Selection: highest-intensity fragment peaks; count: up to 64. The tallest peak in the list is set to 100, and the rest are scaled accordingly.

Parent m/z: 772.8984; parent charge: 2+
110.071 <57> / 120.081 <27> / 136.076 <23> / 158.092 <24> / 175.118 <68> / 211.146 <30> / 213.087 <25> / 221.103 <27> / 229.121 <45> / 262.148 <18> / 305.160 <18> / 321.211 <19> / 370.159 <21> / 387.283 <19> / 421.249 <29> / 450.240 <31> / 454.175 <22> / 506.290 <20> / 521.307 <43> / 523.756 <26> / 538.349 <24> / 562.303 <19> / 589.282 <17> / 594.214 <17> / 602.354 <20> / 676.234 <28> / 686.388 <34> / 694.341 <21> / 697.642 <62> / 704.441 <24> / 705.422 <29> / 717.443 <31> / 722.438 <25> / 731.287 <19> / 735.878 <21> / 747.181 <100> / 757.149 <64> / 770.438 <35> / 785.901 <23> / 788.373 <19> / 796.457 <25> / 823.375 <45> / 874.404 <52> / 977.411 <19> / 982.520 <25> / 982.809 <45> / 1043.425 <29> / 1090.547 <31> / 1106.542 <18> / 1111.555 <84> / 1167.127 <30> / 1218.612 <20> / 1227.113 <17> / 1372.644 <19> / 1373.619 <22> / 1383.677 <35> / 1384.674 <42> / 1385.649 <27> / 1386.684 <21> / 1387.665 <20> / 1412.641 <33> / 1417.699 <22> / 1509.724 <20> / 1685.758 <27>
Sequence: [+304.2071]-EEMETLSVFR
Assignment confidence: near certain
Next best: none found
Formula: C61[13C]7H110N14[15N]2O22S
Precursor error: -3.5 ppm
Backbone bonds with an ion: 6 of 9
Protein: RNA-binding region-containing protein 3 (RNPC3, Q96LT9)
Residues: 402-411
Precursor neutral mass: 1543.782 Da
Order taken from the database: T5-S7, V8-F9
Assignments: 120.081 (imm F), 158.092 (y1-NH3), 175.118 (y1), 305.160 (y2-NH3), 421.249 (y3), 694.341 (b3), 823.375 (b4), 982.520 (y8), 1106.542 (b7-H2O), 1111.555 (y9)

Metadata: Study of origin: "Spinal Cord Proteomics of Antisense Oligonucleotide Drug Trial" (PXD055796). Organism of origin: Homo sapiens. Conditions of this sample: run type: fraction series; material: spinal cord tissue; extract: high-pH reversed-phase peptide fraction; fraction: 62. Protease: trypsin. Fragmentation by HCD; spectra measured on Orbitrap Astral.